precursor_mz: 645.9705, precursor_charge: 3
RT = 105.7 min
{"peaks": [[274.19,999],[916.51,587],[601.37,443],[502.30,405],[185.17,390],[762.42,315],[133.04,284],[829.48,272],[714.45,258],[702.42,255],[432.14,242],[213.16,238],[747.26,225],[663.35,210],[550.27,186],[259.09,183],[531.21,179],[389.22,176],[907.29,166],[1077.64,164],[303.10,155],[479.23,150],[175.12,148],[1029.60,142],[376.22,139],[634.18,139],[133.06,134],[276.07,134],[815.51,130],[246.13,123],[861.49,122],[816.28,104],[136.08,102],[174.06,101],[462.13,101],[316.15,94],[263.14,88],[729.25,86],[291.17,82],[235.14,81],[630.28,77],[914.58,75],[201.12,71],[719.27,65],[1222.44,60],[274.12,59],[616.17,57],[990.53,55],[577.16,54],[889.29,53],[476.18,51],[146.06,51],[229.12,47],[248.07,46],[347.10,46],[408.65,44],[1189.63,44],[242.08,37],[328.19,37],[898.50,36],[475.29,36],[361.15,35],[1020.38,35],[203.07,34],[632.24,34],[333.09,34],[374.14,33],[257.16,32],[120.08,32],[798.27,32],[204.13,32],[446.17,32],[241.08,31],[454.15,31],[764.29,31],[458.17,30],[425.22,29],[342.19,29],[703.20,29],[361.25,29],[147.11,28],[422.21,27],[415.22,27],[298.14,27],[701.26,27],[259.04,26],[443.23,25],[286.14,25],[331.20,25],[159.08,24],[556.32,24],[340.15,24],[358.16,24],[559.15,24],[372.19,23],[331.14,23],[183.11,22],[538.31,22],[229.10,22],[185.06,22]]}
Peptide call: DC[+57.0215]GEDGLC[+57.0215]ISDLVLDVR
Reliability: 90%
Modifications: carbamidomethylation on C2 and carbamidomethylation on C8 | Theoretical neutral mass: 1934.8714 Da | Precursor mass error: +9.4 ppm | Intensity explained: 61% | Backbone bonds with an ion: 15 of 16 | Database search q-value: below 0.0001 | From protein: Integrin alpha-2 (ITGA2, P17301) | Location: 788-804 | Order not fixed by the main ion series: D1-C2
Ions assigned:
y1 175.12
y2 274.19
y3 389.22
y4 502.30
y5 601.37
y6 714.45
y7 829.48
y8 916.51
y9 1029.60
y10 1189.63
b2 276.07
b3 333.09
b4 462.13
b5 577.16
b6 634.18
b7 747.26
b8 907.29
b9 1020.38
b11 1222.44
y2-NH3 257.16
y3-NH3 372.19
y8-H2O 898.50
b5-H2O 559.15
b6-H2O 616.17
b7-H2O 729.25
b8-H2O 889.29
a2 248.07
a7 719.27
int. IS-H2O 183.11
int. SD-H2O 185.06
int. LV-CO 185.17
int. IS 201.12
int. SD 203.07
int. LV 213.16
int. DL 229.12
int. LC[+57.0215]-CO 246.13
int. LC[+57.0215] 274.12
int. DGL 286.14
int. ISD-H2O 298.14
int. ISD 316.15
int. DLV 328.19
int. GLC[+57.0215] 331.14
int. C[+57.0215]GE 347.10
int. C[+57.0215]IS 361.15
int. SDLV 415.22
int. DGLC[+57.0215] 446.17
int. C[+57.0215]ISD 476.18
imm C(cam) 133.04

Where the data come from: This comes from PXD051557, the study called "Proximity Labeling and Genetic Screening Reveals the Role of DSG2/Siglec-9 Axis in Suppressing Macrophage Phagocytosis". Sample from Homo sapiens. Experimental condition: strain: A375 melanoma cell line; material: cells; extract: streptavidin enrichment of biotinylated proteins. enzyme=trypsin. Fragmentation was carried out by HCD, with Q Exactive as the instrument.